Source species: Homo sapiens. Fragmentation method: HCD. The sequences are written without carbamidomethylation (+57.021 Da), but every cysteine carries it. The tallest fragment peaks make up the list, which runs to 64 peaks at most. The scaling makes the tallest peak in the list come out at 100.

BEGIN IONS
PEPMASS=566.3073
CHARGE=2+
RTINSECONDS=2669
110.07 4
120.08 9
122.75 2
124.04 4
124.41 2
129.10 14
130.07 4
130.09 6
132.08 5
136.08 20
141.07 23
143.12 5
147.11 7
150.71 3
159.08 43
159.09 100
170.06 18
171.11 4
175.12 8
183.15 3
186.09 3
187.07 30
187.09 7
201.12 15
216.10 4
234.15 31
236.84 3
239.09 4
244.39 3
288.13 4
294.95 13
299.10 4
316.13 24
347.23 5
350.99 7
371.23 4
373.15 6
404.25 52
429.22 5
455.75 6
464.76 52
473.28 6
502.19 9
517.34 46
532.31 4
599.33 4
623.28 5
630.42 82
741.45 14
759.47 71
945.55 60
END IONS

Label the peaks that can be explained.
[(147.11, "y1 +K"), (234.15, "y2 +S"), (347.23, "y3 +L"), (404.25, "y4 +G"), (517.34, "y5 +L"), (630.42, "y6 +L"), (759.47, "y7 +E"), (945.55, "y8 +W"), (473.28, "y8^2"), (187.07, "b2 +GE"), (373.15, "b3 +W"), (502.19, "b4 +E"), (129.10, "y1-18"), (130.09, "y1-17"), (741.45, "y7-18"), (371.23, "y7-18^2"), (464.76, "y8-17^2"), (159.08, "a2"), (143.12, "LG-28 internal"), (171.11, "LG internal"), (201.12, "LS internal"), (288.13, "EW-28 internal"), (316.13, "EW internal"), (429.22, "WEL internal"), (159.09, "immonium W")]

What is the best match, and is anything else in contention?
- GEWELLGLSK: 99%

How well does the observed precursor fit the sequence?
The calculated m/z equals 566.3059; accordingly, the error equals +2.5 ppm.

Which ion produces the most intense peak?
The peak at m/z 159.09 is assigned to immonium W, which represents the immonium ion of tryptophan.

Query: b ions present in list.
b2, b3 and b4.

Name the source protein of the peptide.
5-hydroxytryptamine receptor 3E (HTR3E, A5X5Y0), residues 213 to 222.